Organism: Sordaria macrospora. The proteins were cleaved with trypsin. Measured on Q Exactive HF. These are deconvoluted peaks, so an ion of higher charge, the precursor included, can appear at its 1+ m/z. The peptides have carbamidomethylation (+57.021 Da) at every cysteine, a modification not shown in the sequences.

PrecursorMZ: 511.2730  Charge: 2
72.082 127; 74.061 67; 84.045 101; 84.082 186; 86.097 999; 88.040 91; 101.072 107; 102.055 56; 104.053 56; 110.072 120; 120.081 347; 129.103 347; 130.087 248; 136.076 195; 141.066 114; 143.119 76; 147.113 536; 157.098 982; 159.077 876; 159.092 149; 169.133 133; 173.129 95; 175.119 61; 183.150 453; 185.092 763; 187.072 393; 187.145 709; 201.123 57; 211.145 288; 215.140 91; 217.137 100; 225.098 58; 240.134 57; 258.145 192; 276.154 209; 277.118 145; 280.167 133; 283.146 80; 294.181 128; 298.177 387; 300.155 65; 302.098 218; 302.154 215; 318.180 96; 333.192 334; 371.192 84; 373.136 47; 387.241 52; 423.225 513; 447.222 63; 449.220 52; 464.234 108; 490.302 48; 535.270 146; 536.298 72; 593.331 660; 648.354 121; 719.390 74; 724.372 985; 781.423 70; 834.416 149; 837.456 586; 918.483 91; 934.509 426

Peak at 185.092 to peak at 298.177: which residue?
Peak-to-peak difference 113.085; matches leucine or isoleucine (L/I), residue mass 113.084.

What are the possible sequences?
SPLMGIFEK
Confidence in the match: 99%

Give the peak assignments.
147.113  y1
276.154  y2
423.225  y3
593.331  y5
724.372  y6
837.456  y7
934.509  y8
185.092  b2
298.177  b3
129.103  y1-H2O
130.087  y1-NH3
258.145  y2-H2O
280.167  b3-H2O
157.098  a2
183.150  PL-CO internal
211.145  PL internal
277.118  FE internal
302.154  LMG internal
318.180  GIF internal
447.222  GIFE internal
449.220  MGIF internal
84.045  immonium E-H2O
84.082  immonium K-NH3
86.097  immonium L/I
102.055  immonium E
104.053  immonium M
120.081  immonium F